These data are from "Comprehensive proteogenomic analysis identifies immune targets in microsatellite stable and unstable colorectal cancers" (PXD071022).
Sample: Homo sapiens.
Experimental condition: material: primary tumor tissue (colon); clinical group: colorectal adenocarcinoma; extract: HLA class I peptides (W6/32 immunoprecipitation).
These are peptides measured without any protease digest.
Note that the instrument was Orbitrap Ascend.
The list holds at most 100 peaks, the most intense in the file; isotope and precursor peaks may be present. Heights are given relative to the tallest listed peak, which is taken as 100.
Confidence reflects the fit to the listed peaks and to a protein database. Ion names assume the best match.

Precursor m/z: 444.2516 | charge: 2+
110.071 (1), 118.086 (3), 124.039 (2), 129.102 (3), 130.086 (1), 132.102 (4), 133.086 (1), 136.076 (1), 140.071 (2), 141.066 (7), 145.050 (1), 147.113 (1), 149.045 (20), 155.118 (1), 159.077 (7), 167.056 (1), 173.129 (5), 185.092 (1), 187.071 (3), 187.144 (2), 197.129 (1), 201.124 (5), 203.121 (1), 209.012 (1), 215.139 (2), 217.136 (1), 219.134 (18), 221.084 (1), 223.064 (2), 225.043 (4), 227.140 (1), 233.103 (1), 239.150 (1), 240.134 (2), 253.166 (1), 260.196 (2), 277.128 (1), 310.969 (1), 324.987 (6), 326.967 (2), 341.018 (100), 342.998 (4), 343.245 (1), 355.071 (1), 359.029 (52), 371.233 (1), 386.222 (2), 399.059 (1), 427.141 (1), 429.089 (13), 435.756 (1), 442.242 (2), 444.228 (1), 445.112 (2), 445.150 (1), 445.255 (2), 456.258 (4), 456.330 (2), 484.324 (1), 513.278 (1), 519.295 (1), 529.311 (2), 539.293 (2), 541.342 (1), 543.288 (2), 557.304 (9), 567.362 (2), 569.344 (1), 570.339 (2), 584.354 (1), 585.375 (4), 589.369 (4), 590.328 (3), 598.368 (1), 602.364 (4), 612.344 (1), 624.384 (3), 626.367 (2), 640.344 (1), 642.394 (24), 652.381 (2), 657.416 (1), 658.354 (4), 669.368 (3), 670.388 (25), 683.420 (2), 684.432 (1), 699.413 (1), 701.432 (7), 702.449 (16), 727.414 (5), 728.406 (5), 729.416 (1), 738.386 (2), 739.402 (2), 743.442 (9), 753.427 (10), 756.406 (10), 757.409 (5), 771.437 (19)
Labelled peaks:
132.102 y1 +L
219.134 y2 +S
602.364 y6
701.432 y7 +V
187.071 b2 +GE
442.242 b4 +VR
612.344 b6 +LG
669.368 b7 +G
756.406 b8 +S
201.124 y2-H2O
584.354 y6-H2O
683.420 y7-H2O
738.386 b8-H2O
159.077 a2
728.406 a8
729.416 a8 13C
757.409 b8 13C
ID: GEVRLGGSL (very likely, 90%)
Modifications: none
Elemental formula: C37H66N12O13
Backbone bonds with an ion: 6 of 8
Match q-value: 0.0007
Source protein: Rho guanine nucleotide exchange factor 3 (ARHGEF3, Q9NR81)
Protein's organism: Homo sapiens
Stretches of unproven order: G1-E2, L5-G6